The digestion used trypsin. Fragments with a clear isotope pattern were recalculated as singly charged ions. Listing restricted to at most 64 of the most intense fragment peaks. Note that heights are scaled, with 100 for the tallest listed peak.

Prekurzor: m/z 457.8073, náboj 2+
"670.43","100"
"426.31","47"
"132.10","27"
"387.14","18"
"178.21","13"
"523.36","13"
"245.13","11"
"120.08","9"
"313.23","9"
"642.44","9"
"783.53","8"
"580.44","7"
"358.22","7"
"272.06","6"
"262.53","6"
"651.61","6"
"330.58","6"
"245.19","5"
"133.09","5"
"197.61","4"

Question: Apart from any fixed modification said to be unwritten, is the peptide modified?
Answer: None.

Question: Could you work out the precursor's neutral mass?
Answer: A neutral mass of 913.600 Da follows from (m/z − 1.00728) × 2.

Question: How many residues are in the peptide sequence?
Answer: A total of 8 residues.

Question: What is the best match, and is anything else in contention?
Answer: KAILPFIL
Assignment confidence: very high, 99%
Alternatives: nothing close

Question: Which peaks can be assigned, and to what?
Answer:
670.43  b6
426.31  b4
132.10  y1
523.36  b5
245.13  int. PF
120.08  imm. F
313.23  b3
642.44  a6
783.53  b7
358.22  int. LPF
245.19  y2

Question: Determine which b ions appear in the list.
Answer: b3, b4, b5, b6 and b7.